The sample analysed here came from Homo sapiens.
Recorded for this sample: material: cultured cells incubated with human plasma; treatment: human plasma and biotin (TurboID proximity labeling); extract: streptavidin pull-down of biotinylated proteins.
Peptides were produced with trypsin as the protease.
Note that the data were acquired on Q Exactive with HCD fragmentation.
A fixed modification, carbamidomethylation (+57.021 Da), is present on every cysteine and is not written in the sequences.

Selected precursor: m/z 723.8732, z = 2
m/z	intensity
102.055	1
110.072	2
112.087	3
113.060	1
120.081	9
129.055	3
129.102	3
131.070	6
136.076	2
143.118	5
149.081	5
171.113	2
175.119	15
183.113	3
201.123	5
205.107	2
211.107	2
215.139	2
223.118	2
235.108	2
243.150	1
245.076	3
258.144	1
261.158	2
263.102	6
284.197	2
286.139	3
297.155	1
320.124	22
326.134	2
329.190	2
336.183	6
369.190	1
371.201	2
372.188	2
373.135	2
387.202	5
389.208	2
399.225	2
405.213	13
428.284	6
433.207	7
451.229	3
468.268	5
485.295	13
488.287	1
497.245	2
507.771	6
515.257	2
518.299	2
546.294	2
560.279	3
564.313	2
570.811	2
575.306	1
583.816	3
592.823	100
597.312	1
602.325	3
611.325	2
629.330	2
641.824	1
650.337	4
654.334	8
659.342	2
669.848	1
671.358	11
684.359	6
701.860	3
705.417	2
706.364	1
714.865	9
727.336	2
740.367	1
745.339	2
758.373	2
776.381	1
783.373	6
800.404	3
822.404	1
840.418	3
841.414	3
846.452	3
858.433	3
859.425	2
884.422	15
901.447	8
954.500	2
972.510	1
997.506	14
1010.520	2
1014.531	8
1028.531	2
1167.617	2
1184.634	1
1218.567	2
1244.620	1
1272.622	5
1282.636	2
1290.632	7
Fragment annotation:
Imm-E	102.055
Imm-R-17	112.087
Imm-F	120.081
internal GI-28	143.118
internal GI	171.113
y(1)	175.119
internal LT	215.139
a(2)	235.108
b(2)	263.102
internal GIL	284.197
internal DGI	286.139
b(3)	320.124
y(6)^2	336.183
internal EGEG	373.135
internal DGIL	399.225
a(4)	405.213
b(4)	433.207
y(8)^2	451.229
y(4)-17	468.268
y(4)	485.295
y(9)^2	507.771
a(5)	518.299
b(5)	546.294
y(10)^2	564.313
y(11)-18^2	583.816
y(11)^2	592.823
y(5)-17	597.312
b(6)-18	629.330
y(12)-17^2	641.824
y(12)^2	650.337
y(6)-17	654.334
y(6)	671.358
precursor-18^2	714.865
b(7)-18	758.373
b(7)	776.381
y(7)-17	783.373
y(7)	800.404
y(8)-17	884.422
y(8)	901.447
y(9)-17	997.506
y(9)	1014.531
y(11)-17	1167.617
y(11)	1184.634
a(12)	1244.620
b(12)	1272.622
y(12)-17	1282.636
Ranked matches: {"FDGILTEGEGPRR": 0.99}
Chemical formula: C62H99N19O21
Calculated monoisotopic mass: 1445.7263 Da
Precursor error: +3.8 ppm
Intensity explained: 72%
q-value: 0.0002
Source protein: ERO1-like protein alpha (ERO1A, Q96HE7)
Position in protein: 288-300
Species: Homo sapiens
Neutral mass: 1445.732 Da
Order not fixed by the main ion series: G8-E9, G10-R12